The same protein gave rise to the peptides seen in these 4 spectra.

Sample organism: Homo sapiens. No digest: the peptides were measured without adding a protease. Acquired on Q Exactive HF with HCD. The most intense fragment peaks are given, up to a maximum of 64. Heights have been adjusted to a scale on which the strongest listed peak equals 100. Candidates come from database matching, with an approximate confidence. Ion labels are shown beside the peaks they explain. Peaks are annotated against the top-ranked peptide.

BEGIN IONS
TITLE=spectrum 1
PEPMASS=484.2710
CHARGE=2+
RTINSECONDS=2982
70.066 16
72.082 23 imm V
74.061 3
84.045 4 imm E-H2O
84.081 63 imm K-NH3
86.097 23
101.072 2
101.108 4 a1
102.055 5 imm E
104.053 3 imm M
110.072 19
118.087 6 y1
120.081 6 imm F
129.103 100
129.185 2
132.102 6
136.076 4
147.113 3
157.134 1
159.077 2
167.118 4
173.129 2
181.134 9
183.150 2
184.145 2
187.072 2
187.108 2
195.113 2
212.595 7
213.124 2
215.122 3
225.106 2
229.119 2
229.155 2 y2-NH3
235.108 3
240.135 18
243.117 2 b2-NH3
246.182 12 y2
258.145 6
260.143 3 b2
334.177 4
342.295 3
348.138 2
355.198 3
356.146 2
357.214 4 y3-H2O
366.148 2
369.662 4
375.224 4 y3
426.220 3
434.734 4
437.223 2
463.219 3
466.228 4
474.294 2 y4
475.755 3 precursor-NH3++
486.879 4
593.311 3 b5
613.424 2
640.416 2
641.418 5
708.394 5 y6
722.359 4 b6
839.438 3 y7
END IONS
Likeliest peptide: KMSFVEKV [0.99]

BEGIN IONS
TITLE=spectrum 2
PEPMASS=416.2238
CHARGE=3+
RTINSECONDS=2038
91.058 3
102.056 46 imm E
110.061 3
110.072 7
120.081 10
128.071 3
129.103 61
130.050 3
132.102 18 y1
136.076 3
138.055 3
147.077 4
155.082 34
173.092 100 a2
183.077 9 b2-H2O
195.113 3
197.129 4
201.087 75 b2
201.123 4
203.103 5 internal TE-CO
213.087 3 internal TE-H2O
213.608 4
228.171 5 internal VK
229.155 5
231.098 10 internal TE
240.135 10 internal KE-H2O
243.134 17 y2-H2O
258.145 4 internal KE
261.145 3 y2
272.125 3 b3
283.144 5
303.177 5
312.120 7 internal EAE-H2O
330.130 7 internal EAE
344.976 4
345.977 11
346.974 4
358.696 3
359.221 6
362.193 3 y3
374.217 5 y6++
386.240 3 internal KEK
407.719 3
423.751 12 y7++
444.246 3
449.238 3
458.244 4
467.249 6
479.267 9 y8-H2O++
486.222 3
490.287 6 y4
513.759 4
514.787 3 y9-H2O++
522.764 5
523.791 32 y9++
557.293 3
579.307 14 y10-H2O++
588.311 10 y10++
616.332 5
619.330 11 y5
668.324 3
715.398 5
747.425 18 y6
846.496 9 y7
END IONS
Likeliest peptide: AEAEVKEKTEL [0.99]

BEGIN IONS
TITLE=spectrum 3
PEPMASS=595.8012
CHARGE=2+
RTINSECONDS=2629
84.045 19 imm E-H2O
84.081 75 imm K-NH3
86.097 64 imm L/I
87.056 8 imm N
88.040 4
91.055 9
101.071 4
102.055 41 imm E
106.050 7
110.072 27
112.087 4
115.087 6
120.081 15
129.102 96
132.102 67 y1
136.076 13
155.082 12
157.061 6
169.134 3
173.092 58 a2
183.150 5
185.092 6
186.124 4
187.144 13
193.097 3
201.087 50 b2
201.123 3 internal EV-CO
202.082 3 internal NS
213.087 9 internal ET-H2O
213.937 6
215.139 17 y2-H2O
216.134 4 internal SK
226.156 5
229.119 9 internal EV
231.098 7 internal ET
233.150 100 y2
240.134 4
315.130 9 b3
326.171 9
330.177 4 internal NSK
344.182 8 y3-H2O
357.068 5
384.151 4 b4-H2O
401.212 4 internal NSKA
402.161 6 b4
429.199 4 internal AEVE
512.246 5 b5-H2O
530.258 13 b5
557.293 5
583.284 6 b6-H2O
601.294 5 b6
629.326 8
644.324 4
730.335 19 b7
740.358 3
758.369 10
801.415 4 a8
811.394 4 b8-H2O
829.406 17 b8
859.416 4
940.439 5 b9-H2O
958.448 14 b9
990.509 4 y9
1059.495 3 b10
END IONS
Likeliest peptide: AENSKAEVETL [0.99]

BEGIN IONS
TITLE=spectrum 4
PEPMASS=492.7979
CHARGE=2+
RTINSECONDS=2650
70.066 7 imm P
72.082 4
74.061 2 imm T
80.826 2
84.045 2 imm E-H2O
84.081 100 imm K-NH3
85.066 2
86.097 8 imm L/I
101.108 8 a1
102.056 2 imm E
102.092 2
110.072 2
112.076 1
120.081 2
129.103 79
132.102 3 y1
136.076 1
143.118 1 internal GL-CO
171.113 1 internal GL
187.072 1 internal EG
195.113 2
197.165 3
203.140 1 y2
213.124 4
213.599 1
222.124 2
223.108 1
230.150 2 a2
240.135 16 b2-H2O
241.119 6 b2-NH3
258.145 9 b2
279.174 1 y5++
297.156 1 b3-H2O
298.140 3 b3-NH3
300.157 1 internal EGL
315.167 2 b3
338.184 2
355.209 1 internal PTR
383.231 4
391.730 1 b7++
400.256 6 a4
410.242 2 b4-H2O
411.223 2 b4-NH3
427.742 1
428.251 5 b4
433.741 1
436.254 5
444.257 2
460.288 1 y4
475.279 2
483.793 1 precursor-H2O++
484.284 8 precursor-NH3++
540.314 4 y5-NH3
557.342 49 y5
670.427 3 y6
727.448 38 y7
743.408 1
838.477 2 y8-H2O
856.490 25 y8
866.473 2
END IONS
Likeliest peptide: KEGLPTRAL [0.99]

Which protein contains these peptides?
Centromere protein F (CENPF, P49454).